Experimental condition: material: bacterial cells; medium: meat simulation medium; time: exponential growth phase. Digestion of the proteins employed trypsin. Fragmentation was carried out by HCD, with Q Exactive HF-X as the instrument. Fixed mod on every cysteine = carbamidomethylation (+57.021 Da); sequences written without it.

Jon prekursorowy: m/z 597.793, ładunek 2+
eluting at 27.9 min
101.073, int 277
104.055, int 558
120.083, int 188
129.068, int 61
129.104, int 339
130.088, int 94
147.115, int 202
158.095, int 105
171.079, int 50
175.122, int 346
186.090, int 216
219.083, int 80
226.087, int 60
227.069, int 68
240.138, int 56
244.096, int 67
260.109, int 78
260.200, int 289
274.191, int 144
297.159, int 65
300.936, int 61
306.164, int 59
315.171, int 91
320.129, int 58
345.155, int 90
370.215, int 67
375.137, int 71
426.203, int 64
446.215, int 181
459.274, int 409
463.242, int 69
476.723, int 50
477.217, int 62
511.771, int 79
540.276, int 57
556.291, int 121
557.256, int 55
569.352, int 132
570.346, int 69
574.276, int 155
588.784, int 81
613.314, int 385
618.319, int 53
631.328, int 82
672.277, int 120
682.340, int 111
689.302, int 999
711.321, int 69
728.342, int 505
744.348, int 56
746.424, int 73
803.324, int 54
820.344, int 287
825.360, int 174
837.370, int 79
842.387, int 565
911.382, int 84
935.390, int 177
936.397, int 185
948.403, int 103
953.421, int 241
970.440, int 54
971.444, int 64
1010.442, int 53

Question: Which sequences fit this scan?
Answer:
1. GDFEKENDIK (0.99)

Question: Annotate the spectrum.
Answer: y1 147.115 | y2 260.200 | y5 618.319 | y8^2 511.771 | b3 320.129 | b8 935.390 | y1-18 129.104 | y1-17 130.088 | precursor-18^2 588.784 | F immonium 120.083 | b8 M+1 936.397

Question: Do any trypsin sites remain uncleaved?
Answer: Yes, 1; the enzyme did not cut after K5.